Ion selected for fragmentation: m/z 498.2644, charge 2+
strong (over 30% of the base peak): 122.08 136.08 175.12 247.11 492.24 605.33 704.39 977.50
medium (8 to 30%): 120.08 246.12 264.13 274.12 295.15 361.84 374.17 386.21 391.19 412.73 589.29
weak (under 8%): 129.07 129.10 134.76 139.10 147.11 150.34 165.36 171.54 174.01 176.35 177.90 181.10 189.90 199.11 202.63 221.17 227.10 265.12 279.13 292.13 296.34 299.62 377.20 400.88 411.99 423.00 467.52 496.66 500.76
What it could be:
  QYVITSER, probability 0.90
Modifications: none
Share of listed intensity explained: 40%
Cleavages seen: 5 of 7
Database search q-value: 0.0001
Precursor neutral mass: 994.514 Da
Marked peaks: y1 at 175.12 | y4 at 492.24 | y6 at 704.39 | b2 at 292.13 | b3 at 391.19 | b5 at 605.33 | b2-H2O at 274.12 | b3-NH3 at 374.17 | a2 at 264.13 | immonium Y at 136.08

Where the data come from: The sample is from Arabidopsis thaliana. Co-immunoprecipitation with anti-YFP beads coupled to shotgun proteomics was used to identify proteins bound to the plastid protein MKIP1 in Arabidopsis lines expressing MKIP1-YFP, with untransformed wild-type (Col-0) plants as controls. Three independent experiments with multiple replicate plants were analysed separately. Sample conditions: strain: Col-0; extract: anti-YFP co-immunoprecipitate. Digestion of the proteins employed trypsin. For these measurements the instrument was Q Exactive. These are deconvoluted peaks, so an ion of higher charge, the precursor included, can appear at its 1+ m/z.